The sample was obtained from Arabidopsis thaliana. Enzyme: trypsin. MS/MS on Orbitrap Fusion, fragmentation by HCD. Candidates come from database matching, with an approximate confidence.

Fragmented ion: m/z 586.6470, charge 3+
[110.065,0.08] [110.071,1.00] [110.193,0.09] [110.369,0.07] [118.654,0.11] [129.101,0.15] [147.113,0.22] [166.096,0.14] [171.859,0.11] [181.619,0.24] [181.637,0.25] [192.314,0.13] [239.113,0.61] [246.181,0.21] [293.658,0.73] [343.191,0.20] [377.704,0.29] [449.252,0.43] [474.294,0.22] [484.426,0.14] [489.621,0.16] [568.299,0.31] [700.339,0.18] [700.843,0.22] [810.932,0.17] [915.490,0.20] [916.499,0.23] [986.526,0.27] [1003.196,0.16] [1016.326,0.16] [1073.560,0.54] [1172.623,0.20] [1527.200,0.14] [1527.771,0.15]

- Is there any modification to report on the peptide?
  No, none to report.

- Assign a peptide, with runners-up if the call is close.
  HTPLHVSAGNGNVDIVK (0.99)

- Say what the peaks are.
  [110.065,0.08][n/a] [110.071,1.00][H immonium] [110.193,0.09][n/a] [110.369,0.07][n/a] [118.654,0.11][n/a] [129.101,0.15][y1-18] [147.113,0.22][y1] [166.096,0.14][n/a] [171.859,0.11][n/a] [181.619,0.24][n/a] [181.637,0.25][n/a] [192.314,0.13][n/a] [239.113,0.61][b2] [246.181,0.21][y2] [293.658,0.73][b5^2] [343.191,0.20][b6^2] [377.704,0.29][b7-18^2] [449.252,0.43][b4] [474.294,0.22][y4] [484.426,0.14][n/a] [489.621,0.16][n/a] [568.299,0.31][b5-18] [700.339,0.18][b14^2] [700.843,0.22][b14^2 M+1] [810.932,0.17][y16^2] [915.490,0.20][y9] [916.499,0.23][y9 M+1] [986.526,0.27][y10] [1003.196,0.16][n/a] [1016.326,0.16][n/a] [1073.560,0.54][y11] [1172.623,0.20][y12] [1527.200,0.14][n/a] [1527.771,0.15][n/a]

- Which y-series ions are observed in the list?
  y1, y2, y4, y9, y10, y11, y12 and y16.

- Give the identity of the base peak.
  m/z 110.071 represents H immonium, namely the immonium ion of histidine.

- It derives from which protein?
  AAA-type ATPase family protein / ankyrin repeat family protein (At3g24530, Q9C5C7), residues 51 to 67; number of other genes with the same peptide: 2.